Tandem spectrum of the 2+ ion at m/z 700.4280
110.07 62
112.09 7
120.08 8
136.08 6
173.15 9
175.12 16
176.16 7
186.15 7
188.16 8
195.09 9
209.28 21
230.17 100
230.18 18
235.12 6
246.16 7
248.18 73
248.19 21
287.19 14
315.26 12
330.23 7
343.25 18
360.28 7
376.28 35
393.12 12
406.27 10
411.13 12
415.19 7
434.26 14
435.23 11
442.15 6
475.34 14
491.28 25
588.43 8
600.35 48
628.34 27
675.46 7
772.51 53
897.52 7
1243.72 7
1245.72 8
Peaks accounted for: 376.28 = y1 +K[TMT6plex] | 475.34 = y2 +V | 588.43 = y3 +L | 675.46 = y4 +S | 772.51 = y5 +P | 287.19 = b1 +[TMT6plex]-G | 434.26 = b2 +F | 491.28 = b3 +G | 628.34 = b4 +H | 406.27 = a2 | 600.35 = a4 | 110.07 = immonium H | 120.08 = immonium F | 230.17 = cleaved tag
Candidate: [TMT6plex]-GFGHPSLVK[TMT6plex] (confidence 0.99)
Explained intensity: 56%; Source protein: Kynurenine--oxoglutarate transaminase 3 (KYAT3, Q6YP21); Protein positions: 100-108; Species: Homo sapiens; Observed mass: 1398.841 Da; Order not shown by the fragments: none

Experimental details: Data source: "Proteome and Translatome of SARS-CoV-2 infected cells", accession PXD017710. Sample species: Homo sapiens. Recorded for this sample: run type: fraction series; material: cells; fraction: 8. Protein cleavage by trypsin. Fragmentation: HCD; instrument: Q Exactive HF.